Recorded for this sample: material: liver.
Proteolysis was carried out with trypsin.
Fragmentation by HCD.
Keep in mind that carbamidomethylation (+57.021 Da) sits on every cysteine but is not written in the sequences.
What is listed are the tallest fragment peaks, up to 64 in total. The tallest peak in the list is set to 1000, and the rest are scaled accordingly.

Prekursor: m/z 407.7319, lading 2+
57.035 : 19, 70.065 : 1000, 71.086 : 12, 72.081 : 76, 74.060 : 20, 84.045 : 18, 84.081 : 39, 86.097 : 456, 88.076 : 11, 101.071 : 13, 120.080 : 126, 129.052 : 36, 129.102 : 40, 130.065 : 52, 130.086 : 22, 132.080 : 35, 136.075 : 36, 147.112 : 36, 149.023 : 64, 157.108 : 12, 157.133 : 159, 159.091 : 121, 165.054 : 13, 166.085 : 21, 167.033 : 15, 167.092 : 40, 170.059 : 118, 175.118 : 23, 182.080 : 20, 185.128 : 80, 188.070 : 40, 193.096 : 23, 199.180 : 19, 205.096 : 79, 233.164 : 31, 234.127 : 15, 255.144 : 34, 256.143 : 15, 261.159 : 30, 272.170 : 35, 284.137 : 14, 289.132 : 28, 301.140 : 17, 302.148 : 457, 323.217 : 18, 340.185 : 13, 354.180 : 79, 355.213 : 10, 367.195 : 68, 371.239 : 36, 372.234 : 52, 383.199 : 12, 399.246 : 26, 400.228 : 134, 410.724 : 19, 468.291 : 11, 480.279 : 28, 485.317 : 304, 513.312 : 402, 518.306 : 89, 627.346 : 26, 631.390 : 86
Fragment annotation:
ion	m/z
y_1	205.096
y_2	302.148
b_4	400.228
b_5	513.312
b_3-NH3	284.137
b_4-NH3	383.199
a_4	372.234
a_5	485.317
imm(P)	70.065
imm(V)	72.081
imm(L/I)	86.097
imm(W)	159.091
Best match: RSGVLPW (confidence 75%)